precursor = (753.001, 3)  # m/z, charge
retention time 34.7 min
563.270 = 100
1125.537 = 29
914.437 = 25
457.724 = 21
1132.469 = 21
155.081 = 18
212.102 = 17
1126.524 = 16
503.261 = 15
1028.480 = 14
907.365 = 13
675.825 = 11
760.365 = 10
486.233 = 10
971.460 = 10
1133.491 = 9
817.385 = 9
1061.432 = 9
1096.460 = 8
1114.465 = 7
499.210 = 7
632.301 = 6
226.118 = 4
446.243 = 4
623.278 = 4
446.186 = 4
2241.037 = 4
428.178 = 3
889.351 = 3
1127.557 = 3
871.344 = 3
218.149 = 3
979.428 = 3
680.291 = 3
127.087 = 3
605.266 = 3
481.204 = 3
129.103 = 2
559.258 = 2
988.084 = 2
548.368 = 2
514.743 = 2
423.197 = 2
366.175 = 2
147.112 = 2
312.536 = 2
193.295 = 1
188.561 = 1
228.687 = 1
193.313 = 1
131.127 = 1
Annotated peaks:
m/z 147.112: y1 +K
m/z 218.149: y2 +A
m/z 446.243: y4 +PM
m/z 503.261: y5 +G
m/z 632.301: y6 +E
m/z 760.365: y8 +GA
m/z 817.385: y9 +G
m/z 914.437: y10 +P
m/z 457.724: y10++
m/z 971.460: y11 +G
m/z 486.233: y11++
m/z 1028.480: y12 +G
m/z 514.743: y12++
m/z 1125.537: y13 +P
m/z 563.270: y13++
m/z 675.825: y16++ +PGA
m/z 446.186: b5
m/z 907.365: b10
m/z 1061.432: b12 +PG
m/z 1132.469: b13 +A
m/z 129.103: y1-H2O
m/z 428.178: b5-H2O
m/z 499.210: b6-H2O
m/z 889.351: b10-H2O
m/z 1114.465: b13-H2O
m/z 127.087: PG-CO internal
m/z 155.081: PG internal
m/z 212.102: PGG internal
m/z 226.118: PGA internal
m/z 366.175: PGGPG internal
m/z 423.197: PGGPGG internal
First choice: ASGTEASSTDPGAPGGPGGAEGPMAK (confidence 0.99)
Mods: none
Elemental formula: C91H145N27O38S
Bond coverage: 14 of 25
Residues whose order the peaks leave open: A1-E5, A6-D10, P11-G12, G19-A20, P23-M24

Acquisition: The sample was prepared from Homo sapiens. For these spectra the fragmentation method was HCD.